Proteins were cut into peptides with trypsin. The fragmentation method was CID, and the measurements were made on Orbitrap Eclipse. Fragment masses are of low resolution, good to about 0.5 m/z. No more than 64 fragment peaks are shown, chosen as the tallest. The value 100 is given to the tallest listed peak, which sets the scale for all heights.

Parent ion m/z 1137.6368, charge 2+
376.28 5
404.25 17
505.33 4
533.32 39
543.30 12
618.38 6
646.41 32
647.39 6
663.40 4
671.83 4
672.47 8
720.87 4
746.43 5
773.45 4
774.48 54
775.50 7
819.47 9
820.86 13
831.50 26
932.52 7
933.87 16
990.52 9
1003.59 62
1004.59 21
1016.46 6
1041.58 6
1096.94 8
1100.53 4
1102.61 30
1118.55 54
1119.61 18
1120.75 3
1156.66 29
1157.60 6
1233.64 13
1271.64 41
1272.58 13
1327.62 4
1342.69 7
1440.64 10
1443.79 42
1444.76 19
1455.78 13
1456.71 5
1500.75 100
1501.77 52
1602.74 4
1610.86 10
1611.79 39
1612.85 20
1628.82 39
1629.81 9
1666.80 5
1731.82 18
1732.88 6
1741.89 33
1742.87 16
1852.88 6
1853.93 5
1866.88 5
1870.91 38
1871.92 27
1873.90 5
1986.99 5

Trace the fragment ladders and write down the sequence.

The precursor, m/z 1137.6368 with charge state 2+, has neutral mass 2273.259 Da.

y series from the C-terminal end, starting value H2O + H+ (19.018):
y? 543.30: +524.28 = an unassigned stretch
y? 672.47: +129.17 = E
y? 819.47: +147.00 = F
y? 932.52: +113.05 = L/I
y? 1003.59: +71.07 = A
y? 1118.55: +114.96 = D
y? 1233.64: +115.09 = D
y? 1443.79: +210.15 = perhaps L/I + P (order unknown)
y? 1500.75: +56.96 = G
y? 1628.82: +128.07 = Q
y? 1741.89: +113.07 = L/I
y? 1870.91: +129.02 = E
Subtract the last y ion from the whole peptide (MH+): 403.36 = V with the terminal +304.21

In the b series, reading runs from the N-terminus and begins at a proton (1.007):
b1 404.25: +403.24 = V with the terminal +304.21
b2 533.32: +129.07 = E
b3 646.41: +113.09 = L/I
b4 774.48: +128.07 = Q
b5 831.50: +57.02 = G
b7 1041.58: +210.08 = perhaps L/I + P (order unknown)
b8 1156.66: +115.08 = D
b9 1271.64: +114.98 = D
b10 1342.69: +71.05 = A
b11 1455.78: +113.09 = L/I
b12 1602.74: +146.96 = F
b13 1731.82: +129.08 = E
b15 1873.90: +142.08 = a mass that would fit A + A
b16 1986.99: +113.09 = L/I
Difference between MH+ less water and the last b ion: 269.27 = perhaps L/I + R (order unknown)

So far the sequence reads (tmtpro)-VELQG<210.08>DDALFE<142.08>L<269.27>, with masses in place of the unread parts. Any L could be I.

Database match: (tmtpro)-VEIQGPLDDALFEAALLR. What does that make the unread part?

PL accounts for the 210.08 gap (calc. 210.137).
AA accounts for the 142.08 gap (calc. 142.074).
LR accounts for the 269.27 gap (calc. 269.185).
Calculated mass 2273.259 Da; observed 2273.259 Da.

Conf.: firm
Identified fragments:
- y14, 1500.75
- y9, 1003.59
- y10, 1118.55
- b4, 774.48
- y14+i, 1501.77
- y13, 1443.79
- b9, 1271.64
- y15-NH3, 1611.79
- y15, 1628.82
- b2, 533.32
- y17, 1870.91
- y16, 1741.89
- b3, 646.41
- b8, 1156.66
- y17+i, 1871.92
- b5, 831.50
- y9+i, 1004.59
- y15-NH3+i, 1612.85
- y13+i, 1444.76
- y10+i, 1119.61
- b13, 1731.82
- b1, 404.25
- y16+i, 1742.87
- y11, 1233.64
- b9+i, 1272.58
- b11, 1455.78
- y5, 543.30
- y15-H2O, 1610.86
- y7, 819.47
- y15+i, 1629.81
- y6, 672.47
- y8, 932.52
- b10, 1342.69
- b4+i, 775.50
- b7, 1041.58
- b13+i, 1732.88
- a3, 618.38
- b3+i, 647.39
- y17-H2O, 1852.88
- b8+i, 1157.60
- b15, 1873.90
- a1, 376.28
- a4, 746.43
- b11+i, 1456.71
- b16, 1986.99
- b12, 1602.74
- a2, 505.33
- y10-H2O, 1100.53